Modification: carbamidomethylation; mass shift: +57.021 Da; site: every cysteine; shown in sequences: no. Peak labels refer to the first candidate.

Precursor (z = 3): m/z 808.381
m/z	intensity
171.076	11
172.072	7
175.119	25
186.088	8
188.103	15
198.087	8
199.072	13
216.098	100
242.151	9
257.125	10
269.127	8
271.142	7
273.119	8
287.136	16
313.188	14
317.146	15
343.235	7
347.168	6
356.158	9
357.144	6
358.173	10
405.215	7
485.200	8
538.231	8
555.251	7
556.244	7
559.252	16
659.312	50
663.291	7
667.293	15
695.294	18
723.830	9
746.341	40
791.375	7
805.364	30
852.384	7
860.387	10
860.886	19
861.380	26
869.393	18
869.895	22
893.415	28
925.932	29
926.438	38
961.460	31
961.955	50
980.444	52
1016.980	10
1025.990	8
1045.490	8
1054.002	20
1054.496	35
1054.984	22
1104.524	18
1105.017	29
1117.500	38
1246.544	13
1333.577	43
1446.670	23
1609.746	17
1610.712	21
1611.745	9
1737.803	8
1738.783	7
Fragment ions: 175.12 y1 +R; 347.17 y3 +GD; 659.31 y6 +PSQ; 746.34 y7 +S; 893.42 y8 +F; 980.44 y9 +S; 1117.50 y10 +H; 559.25 y10^2+; 1246.54 y11 +E; 1333.58 y12 +S; 667.29 y12^2+; 1446.67 y13 +L; 723.83 y13^2+; 1609.75 y14 +Y; 805.36 y14^2+; 1737.80 y15 +Q; 869.39 y15^2+; 925.93 y16^2+ +L; 961.46 y17^2+ +A; 1054.00 y19^2+ +GQ; 1104.52 y20^2+ +T; 216.10 b2 +TN; 317.15 b3 +T; 273.12 y2-17; 860.39 y15-18^2+; 860.89 y15-17^2+; 1016.98 y18-17^2+; 1045.49 y19-17^2+; 198.09 b2-18; 199.07 b2-17; 356.16 b4-18; 357.14 b4-17; 485.20 b5-17; 555.25 b6-18; 556.24 b6-17; 188.10 a2; 186.09 int GQ; 242.15 int LQ; 257.13 int GQA; 269.13 int TGQ-18; 287.14 int TGQ; 313.19 int QAL; 358.17 int TGQA; 405.22 int LQY; 861.38 y15-17^2+ 13C; 869.90 y15^2+ 13C; 926.44 y16^2+ 13C; 961.96 y17^2+ 13C; 1054.50 y19^2+ 13C; 1105.02 y20^2+ 13C
Interpretation: TNTGQALQYLSEHSFSPSQGDR (0.99)
PTMs: none | Chemical formula: C102H155N31O38 | Intensity explained: 88% | Backbone bonds with an ion: 16 of 21 | From protein: von Willebrand factor (Vwf, Q8CIZ8) | Measured neutral mass: 2422.121 Da

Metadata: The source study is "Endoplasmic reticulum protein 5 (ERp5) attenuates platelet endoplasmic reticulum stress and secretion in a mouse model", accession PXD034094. Sample from Mus musculus. Experimental condition: genotype: wild type; material: platelet releasate; treatment: thrombin 0.5 U/ml; time: 5 min; sex: male. Enzyme used for proteolysis: trypsin. Data were collected with HCD fragmentation on Q Exactive HF.